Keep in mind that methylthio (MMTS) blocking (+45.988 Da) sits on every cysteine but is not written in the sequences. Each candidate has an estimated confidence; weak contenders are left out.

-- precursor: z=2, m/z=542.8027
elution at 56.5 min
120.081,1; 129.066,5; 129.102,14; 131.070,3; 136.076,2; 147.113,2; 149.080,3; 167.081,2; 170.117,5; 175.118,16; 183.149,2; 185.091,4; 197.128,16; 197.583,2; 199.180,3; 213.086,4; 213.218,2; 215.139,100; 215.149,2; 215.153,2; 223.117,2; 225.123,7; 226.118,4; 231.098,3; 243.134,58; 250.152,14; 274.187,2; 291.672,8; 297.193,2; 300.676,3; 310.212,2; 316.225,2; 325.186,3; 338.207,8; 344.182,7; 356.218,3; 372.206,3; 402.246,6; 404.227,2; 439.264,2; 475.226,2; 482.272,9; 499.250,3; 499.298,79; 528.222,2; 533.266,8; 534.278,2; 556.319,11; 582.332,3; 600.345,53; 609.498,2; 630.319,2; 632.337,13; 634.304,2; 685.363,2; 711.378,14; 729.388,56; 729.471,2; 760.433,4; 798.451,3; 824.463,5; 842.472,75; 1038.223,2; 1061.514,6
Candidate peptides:
  EILETPGAVR - 99%
Mods: none; Molecular formula: C47H81N13O16; Calculated mass: 1083.5924 Da; Share of listed intensity explained: 79%; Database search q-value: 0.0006; Observed mass: 1083.591 Da; Residues whose order the peaks leave open: E1-I2, G7-A8
Peak annotations: 129.07 [GA internal], 175.12 [y1], 213.09 [ET-18 internal], 215.14 [a2], 225.12 [b2-18], 226.12 [PGA internal], 231.10 [ET internal], 243.13 [b2], 250.15 [y5^2], 274.19 [y2], 291.67 [y6-18^2], 300.68 [y6^2], 325.19 [PGAV internal], 338.21 [b3-18], 344.18 [LET internal], 356.22 [b3], 402.25 [y4], 482.27 [y5-17], 499.30 [y5], 582.33 [y6-18], 600.35 [y6], 711.38 [y7-18], 729.39 [y7], 824.46 [y8-18], 842.47 [y8]

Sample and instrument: Sample species: Marchantia polymorpha. Proteins were cut into peptides with trypsin. The instrument in this experiment was Orbitrap Exploris 480; ions were fragmented by HCD.